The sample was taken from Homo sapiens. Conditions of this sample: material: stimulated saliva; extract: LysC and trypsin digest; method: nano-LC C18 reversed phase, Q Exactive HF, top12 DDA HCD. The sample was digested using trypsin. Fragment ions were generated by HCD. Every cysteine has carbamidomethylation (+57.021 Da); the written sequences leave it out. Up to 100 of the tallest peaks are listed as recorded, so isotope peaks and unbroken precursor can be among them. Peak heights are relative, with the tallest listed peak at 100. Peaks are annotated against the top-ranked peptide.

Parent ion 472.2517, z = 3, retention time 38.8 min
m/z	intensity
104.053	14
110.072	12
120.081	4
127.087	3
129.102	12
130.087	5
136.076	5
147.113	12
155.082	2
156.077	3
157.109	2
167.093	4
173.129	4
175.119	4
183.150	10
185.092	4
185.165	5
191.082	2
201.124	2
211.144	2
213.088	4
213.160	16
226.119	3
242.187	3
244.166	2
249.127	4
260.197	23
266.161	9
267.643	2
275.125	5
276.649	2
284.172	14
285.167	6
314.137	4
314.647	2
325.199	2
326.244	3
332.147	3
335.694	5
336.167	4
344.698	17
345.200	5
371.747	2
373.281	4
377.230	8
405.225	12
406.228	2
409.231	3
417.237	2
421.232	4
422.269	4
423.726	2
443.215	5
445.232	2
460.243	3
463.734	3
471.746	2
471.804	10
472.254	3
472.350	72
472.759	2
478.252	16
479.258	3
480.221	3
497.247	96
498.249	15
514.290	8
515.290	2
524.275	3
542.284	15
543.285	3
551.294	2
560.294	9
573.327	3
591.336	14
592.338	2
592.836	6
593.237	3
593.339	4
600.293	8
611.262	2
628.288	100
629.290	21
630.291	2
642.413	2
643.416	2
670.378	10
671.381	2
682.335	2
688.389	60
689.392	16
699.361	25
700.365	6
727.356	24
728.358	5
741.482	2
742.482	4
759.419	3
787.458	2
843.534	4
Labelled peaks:
  628.288 b5
  497.247 b4
  688.389 y6
  699.361 a6
  727.356 b6
  629.290 b5 M+1
  344.698 y6^2
  478.252 y4
  689.392 y6 M+1
  542.284 internal PLGHH
  498.249 b4 M+1
  284.172 y2
  591.336 y5
  104.053 M immonium
  147.113 y1
  405.225 internal PLGH
  110.072 H immonium
  129.102 y1-H2O
  183.150 internal PL-CO
  266.161 y2-H2O
  600.293 a5
  285.167 b2
  700.365 a6 M+1
  728.358 b6 M+1
  130.087 y1-NH3
  275.125 internal HH
  345.200 y6^2 M+1
  249.127 b4^2
  421.232 y3
  213.088 internal PD
  185.092 internal PD-CO
  226.119 internal QP
  332.147 internal GHH
  480.221 b4-NH3
  472.254 p^3
  479.258 y4 M+1
  543.285 internal PLGHH M+1
  460.243 b8-H2O^2
  592.338 y5 M+1
  211.144 internal PL
  445.232 internal LGHH
  630.291 b5 M+2
  611.262 b5-NH3
  787.458 y7
  406.228 internal PLGH M+1
  314.647 b5^2
Leading candidate: RQPDMVPLGHHK
Estimated probability: 99%
Chemical formula: C61H99N21O16S
Protein match: Polyunsaturated fatty acid lipoxygenase ALOX12 (ALOX12, P18054)
Protein positions: 600-611
Taxon: Homo sapiens
Measured neutral mass: 1413.733 Da
Residues whose order the peaks leave open: R1-Q2, P3-D4